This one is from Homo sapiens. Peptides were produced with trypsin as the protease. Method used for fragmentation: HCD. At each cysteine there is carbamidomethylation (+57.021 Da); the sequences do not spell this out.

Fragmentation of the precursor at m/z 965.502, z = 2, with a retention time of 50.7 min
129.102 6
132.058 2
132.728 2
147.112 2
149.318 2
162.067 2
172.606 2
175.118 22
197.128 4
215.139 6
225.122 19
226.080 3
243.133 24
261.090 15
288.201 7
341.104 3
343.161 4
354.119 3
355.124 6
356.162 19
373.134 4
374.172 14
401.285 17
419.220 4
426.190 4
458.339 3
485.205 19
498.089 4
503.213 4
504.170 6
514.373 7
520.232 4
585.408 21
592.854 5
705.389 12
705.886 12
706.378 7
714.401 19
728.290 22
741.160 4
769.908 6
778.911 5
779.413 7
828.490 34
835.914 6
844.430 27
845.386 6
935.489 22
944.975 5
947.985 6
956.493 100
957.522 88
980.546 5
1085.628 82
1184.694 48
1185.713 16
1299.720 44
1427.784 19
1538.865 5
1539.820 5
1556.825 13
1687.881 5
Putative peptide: (+42.01)-SLMEQDVKENEALLLR
Chance of being right: 0.99
Modified residues: acetylation on the N-terminus
Share of listed intensity explained: 87%
Bond coverage: 13 of 15
Protein match: Fermitin family homolog 2 (FERMT2, Q96AC1)
Taxon: Homo sapiens
Order not fixed by the main ion series: S1-L2, N10-E11
Peaks accounted for: y1 (175.118) | a2 (215.139) | b2-H2O (225.122) | b2 (243.133) | int. ME (261.090) | y2 (288.201) | int. QDV (343.161) | int. EQD-H2O (355.124) | b3-H2O (356.162) | int. EQD (373.134) | b3 (374.172) | y3 (401.285) | b4-H2O (485.205) | b4 (503.213) | int. MEQD (504.170) | y4 (514.373) | y5 (585.408) | y10++ (592.854) | y12-H2O++ (705.389) | y12-NH3++ (705.886) | y12++ (714.401) | b6-H2O (728.290) | y13-H2O++ (769.908) | y13++ (778.911) | y13++ isotope (779.413) | y7 (828.490) | y14-NH3++ (835.914) | y14++ (844.430) | b7 (845.386) | precursor-H2O++ (956.493) | y8 (957.522) | y9 (1085.628) | y10 (1184.694) | y11 (1299.720) | y12 (1427.784) | y13-NH3 (1539.820) | y13 (1556.825) | y14 (1687.881)